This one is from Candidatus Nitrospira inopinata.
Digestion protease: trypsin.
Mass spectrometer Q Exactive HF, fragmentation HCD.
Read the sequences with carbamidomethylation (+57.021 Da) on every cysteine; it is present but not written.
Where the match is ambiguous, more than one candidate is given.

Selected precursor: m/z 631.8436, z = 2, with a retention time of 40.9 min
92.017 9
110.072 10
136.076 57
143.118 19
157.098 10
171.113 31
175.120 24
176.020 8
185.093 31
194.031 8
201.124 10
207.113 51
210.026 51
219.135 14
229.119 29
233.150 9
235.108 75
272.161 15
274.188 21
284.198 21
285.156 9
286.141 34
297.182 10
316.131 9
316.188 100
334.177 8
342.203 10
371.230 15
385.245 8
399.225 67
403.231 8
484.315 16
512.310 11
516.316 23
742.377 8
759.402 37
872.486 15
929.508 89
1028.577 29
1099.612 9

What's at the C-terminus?
It is arginine (R).

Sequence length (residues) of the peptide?
It has 11 residues.

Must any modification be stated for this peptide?
Negative.

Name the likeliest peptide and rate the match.
YAVGLQDIEVR
Chance of being right: 0.99

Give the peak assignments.
* 136.076 = imm. Y
* 143.118 = int AV-CO
* 157.098 = int VG
* 171.113 = int AV
* 175.120 = y1
* 201.124 = int DI-CO
* 207.113 = a2
* 229.119 = int DI
* 235.108 = b2
* 274.188 = y2
* 334.177 = b3
* 342.203 = int IEV
* 403.231 = y3
* 516.316 = y4
* 742.377 = y6-NH3
* 759.402 = y6
* 872.486 = y7
* 929.508 = y8
* 1028.577 = y9
* 1099.612 = y10

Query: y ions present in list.
y1, y2, y3, y4, y6, y7, y8, y9 and y10.